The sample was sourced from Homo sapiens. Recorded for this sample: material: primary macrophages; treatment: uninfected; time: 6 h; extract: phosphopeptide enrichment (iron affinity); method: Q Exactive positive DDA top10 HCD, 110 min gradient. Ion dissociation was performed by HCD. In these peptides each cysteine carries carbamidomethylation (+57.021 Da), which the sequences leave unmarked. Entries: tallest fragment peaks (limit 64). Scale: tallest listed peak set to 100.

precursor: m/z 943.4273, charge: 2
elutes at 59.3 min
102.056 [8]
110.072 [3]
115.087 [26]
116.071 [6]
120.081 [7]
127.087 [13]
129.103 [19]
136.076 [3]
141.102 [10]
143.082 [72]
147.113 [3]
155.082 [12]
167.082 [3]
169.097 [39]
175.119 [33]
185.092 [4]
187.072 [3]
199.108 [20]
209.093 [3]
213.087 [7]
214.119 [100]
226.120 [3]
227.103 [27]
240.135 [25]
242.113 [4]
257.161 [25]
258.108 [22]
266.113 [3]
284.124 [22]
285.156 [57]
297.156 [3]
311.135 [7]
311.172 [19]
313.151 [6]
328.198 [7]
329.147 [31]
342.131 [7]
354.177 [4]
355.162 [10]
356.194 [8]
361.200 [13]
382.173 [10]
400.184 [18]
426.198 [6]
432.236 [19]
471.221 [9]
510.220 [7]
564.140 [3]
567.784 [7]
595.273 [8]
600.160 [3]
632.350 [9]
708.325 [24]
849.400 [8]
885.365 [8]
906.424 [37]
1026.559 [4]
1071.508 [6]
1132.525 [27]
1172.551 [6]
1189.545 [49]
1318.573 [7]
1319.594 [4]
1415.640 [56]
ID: AAAAADPEGPEGGCSLAWR
Assignment confidence: 99%
Other contenders: none found
Formula: C79H120N24O28S; Matched intensity: 76%; Backbone bonds with an ion: 13 of 18; Species: Homo sapiens; Neutral mass: 1884.840 Da
Peak labels:
| m/z | ion |
|---|---|
| 102.056 | Imm-E |
| 115.087 | a2+ |
| 127.087 | internal GP-CO |
| 143.082 | b2+ |
| 155.082 | internal GP |
| 175.119 | y1+ |
| 185.092 | internal DP-CO |
| 187.072 | internal AD |
| 199.108 | internal PE-CO |
| 209.093 | internal PE-H2O |
| 213.087 | internal DP |
| 214.119 | b3+ |
| 227.103 | internal PE |
| 257.161 | a4+ |
| 258.108 | internal AAD |
| 284.124 | internal ADP |
| 285.156 | b4+ |
| 328.198 | a5+ |
| 329.147 | internal AAAD |
| 342.131 | internal DPE |
| 355.162 | internal AADP |
| 356.194 | b5+ |
| 361.200 | y2+ |
| 432.236 | y3+ |
| 471.221 | b6+ |
| 510.220 | internal PEGPE |
| 595.273 | y11++ |
| 632.350 | y5+ |
| 708.325 | y13++ |
| 849.400 | y7+ |
| 906.424 | y8+ |
| 1132.525 | y10+ |
| 1189.545 | y11+ |
| 1415.640 | y13+ |